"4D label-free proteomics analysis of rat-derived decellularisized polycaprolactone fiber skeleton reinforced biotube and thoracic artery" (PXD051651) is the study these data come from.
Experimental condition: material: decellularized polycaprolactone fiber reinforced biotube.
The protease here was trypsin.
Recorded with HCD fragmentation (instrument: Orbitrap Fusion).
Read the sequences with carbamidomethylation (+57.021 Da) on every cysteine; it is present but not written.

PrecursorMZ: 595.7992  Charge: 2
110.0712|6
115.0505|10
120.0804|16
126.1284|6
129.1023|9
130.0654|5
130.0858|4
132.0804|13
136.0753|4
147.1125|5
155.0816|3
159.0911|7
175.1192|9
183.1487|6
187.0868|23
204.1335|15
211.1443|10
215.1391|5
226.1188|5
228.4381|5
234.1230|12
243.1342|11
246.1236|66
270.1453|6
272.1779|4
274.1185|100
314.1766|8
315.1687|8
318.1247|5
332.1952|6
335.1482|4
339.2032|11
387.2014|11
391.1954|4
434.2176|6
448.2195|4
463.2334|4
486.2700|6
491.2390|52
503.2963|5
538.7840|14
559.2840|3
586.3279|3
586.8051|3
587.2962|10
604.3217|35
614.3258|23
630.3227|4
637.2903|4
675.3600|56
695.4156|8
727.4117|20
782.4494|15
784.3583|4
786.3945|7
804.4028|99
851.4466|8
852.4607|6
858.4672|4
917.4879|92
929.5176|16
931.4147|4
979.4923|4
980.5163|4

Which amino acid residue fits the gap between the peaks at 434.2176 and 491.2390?
Difference 57.0214, in line with glycine (G) (residue mass 57.0215).

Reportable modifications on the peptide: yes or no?
The answer is no.

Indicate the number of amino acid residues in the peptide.
It contains 10 residues.

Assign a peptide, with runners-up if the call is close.
SWIEALGVCR (prob. 90%)

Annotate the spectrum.
| m/z | ion |
|---|---|
| 159.0911 | imm(W) |
| 175.1192 | y1 |
| 215.1391 | IE-CO internal |
| 243.1342 | IE internal |
| 246.1236 | a2 |
| 274.1185 | b2 |
| 318.1247 | y2-NH3 |
| 335.1482 | y2 |
| 387.2014 | b3 |
| 434.2176 | y3 |
| 491.2390 | y4 |
| 604.3217 | y5 |
| 675.3600 | y6 |
| 786.3945 | y7-H2O |
| 804.4028 | y7 |
| 917.4879 | y8 |

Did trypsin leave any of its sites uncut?
No missed cleavages.